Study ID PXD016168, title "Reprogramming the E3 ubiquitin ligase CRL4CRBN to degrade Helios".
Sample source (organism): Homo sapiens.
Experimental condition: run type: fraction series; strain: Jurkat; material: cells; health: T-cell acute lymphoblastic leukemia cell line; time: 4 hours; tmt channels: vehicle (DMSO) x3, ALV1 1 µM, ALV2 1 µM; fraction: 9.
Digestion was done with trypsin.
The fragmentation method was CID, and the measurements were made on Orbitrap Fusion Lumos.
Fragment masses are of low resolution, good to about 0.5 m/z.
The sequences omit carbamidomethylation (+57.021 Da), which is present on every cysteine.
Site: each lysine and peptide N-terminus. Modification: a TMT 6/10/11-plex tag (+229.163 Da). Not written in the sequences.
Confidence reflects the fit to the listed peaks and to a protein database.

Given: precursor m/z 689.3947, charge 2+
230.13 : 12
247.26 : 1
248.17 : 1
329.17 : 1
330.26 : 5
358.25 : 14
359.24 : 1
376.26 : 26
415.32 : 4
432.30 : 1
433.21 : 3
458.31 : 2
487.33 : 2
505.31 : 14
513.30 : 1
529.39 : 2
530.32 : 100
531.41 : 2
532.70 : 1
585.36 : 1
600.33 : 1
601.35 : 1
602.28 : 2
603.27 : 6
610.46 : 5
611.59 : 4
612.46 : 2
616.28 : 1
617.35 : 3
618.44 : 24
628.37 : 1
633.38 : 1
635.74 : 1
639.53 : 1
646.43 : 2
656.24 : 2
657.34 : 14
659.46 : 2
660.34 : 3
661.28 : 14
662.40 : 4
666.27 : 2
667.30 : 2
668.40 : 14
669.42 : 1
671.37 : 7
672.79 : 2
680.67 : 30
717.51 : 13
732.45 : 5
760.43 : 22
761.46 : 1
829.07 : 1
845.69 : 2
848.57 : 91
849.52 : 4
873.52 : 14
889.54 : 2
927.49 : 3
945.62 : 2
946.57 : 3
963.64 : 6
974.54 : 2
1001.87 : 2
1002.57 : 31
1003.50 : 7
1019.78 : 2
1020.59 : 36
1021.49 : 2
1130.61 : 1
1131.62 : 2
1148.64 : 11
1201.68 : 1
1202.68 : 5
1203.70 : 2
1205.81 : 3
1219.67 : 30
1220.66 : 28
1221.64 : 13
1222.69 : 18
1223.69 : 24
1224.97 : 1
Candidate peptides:
1. QGDMVLEK	0.90
2. EVCIDVGK	0.05
PTMs: only the fixed ones
Elemental formula: C54[13C]8H106N12[15N]2O18S
Mass error: +0.7 ppm
Bonds covered: 7 of 7
Measured neutral mass: 1376.775 Da
Residues whose order the peaks leave open: none
Ion assignments (best match): 530.32 -> b(3); 848.57 -> y(5); 1020.59 -> y(7); 1002.57 -> b(7); 680.67 -> precursor-H2O++; 376.26 -> y(1); 618.44 -> y(3); 760.43 -> b(5); 505.31 -> y(2); 873.52 -> b(6); 661.28 -> b(4); 358.25 -> b(1); 717.51 -> y(4); 963.64 -> y(6); 330.26 -> a(1); 732.45 -> a(5); 415.32 -> b(2); 849.52 -> y(5) iso1; 662.40 -> b(4) iso1; 946.57 -> y(6)-NH3; 1021.49 -> y(7) iso1; 531.41 -> b(3) iso1; 761.46 -> b(5) iso1